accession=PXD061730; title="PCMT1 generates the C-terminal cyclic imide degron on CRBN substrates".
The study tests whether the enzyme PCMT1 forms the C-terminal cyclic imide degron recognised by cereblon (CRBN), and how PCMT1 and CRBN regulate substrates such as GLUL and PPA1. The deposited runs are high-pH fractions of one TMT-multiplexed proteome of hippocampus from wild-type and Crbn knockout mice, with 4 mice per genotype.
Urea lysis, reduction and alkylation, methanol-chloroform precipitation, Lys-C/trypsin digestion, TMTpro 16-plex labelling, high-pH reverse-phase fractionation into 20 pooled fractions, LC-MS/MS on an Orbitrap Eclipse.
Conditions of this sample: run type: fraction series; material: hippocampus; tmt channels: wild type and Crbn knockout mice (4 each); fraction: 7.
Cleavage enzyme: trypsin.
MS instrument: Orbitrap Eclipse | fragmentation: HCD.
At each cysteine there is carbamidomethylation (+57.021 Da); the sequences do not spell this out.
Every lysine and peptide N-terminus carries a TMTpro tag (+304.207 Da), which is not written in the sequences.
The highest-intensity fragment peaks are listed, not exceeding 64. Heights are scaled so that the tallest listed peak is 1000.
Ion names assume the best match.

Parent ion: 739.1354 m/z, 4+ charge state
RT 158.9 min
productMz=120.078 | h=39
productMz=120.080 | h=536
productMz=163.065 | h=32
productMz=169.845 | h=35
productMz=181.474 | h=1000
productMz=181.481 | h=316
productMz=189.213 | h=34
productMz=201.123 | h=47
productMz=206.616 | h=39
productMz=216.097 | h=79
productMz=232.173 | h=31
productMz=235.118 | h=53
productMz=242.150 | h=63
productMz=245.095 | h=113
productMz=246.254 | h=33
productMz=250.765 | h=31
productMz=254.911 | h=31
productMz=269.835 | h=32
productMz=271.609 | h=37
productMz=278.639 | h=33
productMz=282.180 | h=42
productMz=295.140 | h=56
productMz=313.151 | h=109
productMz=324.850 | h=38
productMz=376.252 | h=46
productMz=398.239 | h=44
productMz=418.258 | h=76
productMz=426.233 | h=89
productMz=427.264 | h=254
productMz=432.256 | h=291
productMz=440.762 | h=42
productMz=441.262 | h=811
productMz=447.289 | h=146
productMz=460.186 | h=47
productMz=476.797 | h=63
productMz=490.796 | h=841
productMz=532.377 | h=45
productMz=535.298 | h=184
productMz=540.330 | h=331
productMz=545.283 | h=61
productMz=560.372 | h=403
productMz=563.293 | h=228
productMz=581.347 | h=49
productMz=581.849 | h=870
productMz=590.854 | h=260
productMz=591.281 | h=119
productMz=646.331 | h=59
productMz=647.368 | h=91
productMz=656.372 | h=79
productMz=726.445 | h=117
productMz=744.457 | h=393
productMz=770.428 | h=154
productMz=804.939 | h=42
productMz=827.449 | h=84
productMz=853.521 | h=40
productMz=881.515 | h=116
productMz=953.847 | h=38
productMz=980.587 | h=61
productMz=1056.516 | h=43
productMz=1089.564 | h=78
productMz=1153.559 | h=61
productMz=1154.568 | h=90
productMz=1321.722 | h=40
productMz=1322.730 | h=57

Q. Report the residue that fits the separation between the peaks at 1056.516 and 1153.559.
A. The residue mass of proline (P) is 97.053, which matches the gap of 97.043.

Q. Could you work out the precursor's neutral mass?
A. Multiplying (m/z − 1.00728) by 4 gives a neutral mass of 2952.512 Da.

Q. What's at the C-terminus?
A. L/I (leucine or isoleucine).

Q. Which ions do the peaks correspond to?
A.
120.080: immonium F
201.123: internal VT
216.097: internal TN
235.118: internal HP
242.150: y_2-H2O
245.095: internal PM[Oxidation]
282.180: internal ALP
295.140: internal PTN-H2O
313.151: internal PTN
376.252: b_1
426.233: internal PTNL
432.256: b_6-H2O 2+
441.262: b_6 2+
447.289: b_2
460.186: internal PM[Oxidation]SQ
490.796: b_7 2+
532.377: a_3
540.330: b_8 2+
560.372: b_3
563.293: internal PTNLH
581.849: b_9-H2O 2+
590.854: b_9 2+
591.281: y_5
647.368: b_10-H2O 2+
656.372: b_10 2+
726.445: b_5-H2O
744.457: b_5
770.428: b_12 2+
827.449: b_13 2+
853.521: a_6
881.515: b_6
980.587: b_7
1056.516: y_9
1089.564: y_10-CH4SO
1153.559: y_10

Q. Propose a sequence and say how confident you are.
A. AALPSHVVTMLDNFPTNLHPM[Oxidation]SQL
Probability correct: 0.95
Other contenders: -

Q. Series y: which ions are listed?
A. y5, y9 and y10.